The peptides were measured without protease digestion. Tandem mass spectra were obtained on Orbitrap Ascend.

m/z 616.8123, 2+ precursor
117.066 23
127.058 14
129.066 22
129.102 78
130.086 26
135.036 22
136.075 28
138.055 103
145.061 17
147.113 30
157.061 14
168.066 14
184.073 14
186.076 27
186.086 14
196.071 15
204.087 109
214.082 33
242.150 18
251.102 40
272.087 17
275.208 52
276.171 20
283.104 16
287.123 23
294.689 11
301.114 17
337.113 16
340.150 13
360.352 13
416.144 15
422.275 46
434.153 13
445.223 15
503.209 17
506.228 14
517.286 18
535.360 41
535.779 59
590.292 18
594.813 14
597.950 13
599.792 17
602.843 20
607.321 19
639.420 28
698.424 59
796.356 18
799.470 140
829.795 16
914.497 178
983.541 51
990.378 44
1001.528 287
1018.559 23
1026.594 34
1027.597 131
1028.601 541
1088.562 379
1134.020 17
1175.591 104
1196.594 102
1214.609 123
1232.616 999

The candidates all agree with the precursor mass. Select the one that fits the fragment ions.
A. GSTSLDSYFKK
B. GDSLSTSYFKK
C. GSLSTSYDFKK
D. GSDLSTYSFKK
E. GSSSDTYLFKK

E = GSSSDTYLFKK.

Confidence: 99%
Assigned peaks: 117.066 [a2] | 129.102 [y1-H2O] | 130.086 [y1-NH3] | 136.075 [immonium Y] | 145.061 [b2] | 147.113 [y1] | 214.082 [b3-H2O] | 275.208 [y2] | 301.114 [b4-H2O] | 416.144 [b5-H2O] | 422.275 [y3] | 434.153 [b5] | 535.360 [y4] | 535.779 [y9-H2O^2] | 698.424 [y5] | 799.470 [y6] | 914.497 [y7] | 1001.528 [y8] | 1088.562 [y9] | 1175.591 [y10] | 1232.616 [prec]